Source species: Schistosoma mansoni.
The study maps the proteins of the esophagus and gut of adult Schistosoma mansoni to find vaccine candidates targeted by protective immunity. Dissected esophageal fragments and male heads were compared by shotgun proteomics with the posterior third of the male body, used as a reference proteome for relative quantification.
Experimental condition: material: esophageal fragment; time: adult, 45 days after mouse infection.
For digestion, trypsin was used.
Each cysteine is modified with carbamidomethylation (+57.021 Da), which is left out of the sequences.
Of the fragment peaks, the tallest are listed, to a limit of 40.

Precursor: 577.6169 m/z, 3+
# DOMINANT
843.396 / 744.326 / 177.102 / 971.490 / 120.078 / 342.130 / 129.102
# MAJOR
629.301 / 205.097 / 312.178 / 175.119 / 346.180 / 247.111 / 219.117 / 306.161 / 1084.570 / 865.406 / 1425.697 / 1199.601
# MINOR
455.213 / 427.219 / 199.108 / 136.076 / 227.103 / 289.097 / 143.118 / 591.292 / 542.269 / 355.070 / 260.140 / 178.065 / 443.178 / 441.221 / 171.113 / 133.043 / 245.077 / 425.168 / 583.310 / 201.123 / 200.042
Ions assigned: y7 843.396, y6 744.326, a2 177.102, y8 971.490, internal PED 342.130, y5 629.301, b2 205.097, y2 312.178, y1 175.119, y9 1084.570, y12 1425.697, y10 1199.601, internal PEDI 455.213, internal TP 199.108, internal PE 227.103, y4 542.269, internal TPED 443.178, y3 441.221, internal TP-CO 171.113, internal ED 245.077, internal PEDIK 583.310
Match: GFTPEDIKVDSTEHR
Estimated confidence: 0.99
Formula: C74H115N21O27
Calculated mass: 1729.8271 Da
Precursor mass error: +1.0 ppm
Backbone bonds with an ion: 12 of 14
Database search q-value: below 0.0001
Organism: Schistosoma mansoni